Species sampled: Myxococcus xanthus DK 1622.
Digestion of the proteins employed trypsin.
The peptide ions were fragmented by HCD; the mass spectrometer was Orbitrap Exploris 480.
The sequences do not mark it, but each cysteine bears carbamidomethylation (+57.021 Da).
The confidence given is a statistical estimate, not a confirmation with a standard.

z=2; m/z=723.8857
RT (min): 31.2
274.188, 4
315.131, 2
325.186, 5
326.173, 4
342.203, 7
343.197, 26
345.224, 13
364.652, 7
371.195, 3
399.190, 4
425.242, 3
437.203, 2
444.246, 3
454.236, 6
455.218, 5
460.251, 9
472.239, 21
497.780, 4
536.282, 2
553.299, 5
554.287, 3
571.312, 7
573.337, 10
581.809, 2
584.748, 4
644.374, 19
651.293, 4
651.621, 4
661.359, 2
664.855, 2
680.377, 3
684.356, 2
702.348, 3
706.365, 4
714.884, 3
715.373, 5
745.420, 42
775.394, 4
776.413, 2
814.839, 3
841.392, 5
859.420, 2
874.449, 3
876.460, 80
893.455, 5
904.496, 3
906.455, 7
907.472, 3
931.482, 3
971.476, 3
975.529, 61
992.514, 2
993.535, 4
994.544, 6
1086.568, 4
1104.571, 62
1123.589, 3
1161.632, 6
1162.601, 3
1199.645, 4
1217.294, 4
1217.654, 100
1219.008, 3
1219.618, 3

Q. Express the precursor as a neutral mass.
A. 1445.757 Da, where the mass equals 2 times (m/z − 1.00728).

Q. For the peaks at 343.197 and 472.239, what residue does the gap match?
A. Peak-to-peak difference 129.042; matches glutamate (E), residue mass 129.043.

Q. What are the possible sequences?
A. TQLEVMTALDAVR, 99%

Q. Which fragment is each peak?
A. 274.188 (y2), 345.224 (y3), 460.251 (y4), 573.337 (y5), 644.374 (y6), 745.420 (y7), 876.460 (y8), 975.529 (y9), 1104.571 (y10), 1217.654 (y11), 343.197 (b3), 472.239 (b4), 571.312 (b5), 702.348 (b6), 1086.568 (y10-H2O), 1199.645 (y11-H2O), 325.186 (b3-H2O), 326.173 (b3-NH3), 553.299 (b5-H2O), 554.287 (b5-NH3), 444.246 (a4), 714.884 (p-H2O²⁺), 715.373 (p-NH3²⁺), 342.203 (LEV internal)

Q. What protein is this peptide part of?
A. FHA domain/tetratricopeptide repeat protein (MXAN_2520, Q1D9D4), residues 383 to 395.

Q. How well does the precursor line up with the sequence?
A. The m/z calculates to 723.8847, so the error is +1.4 ppm.

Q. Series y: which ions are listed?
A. y2, y3, y4, y5, y6, y7, y8, y9, y10 and y11.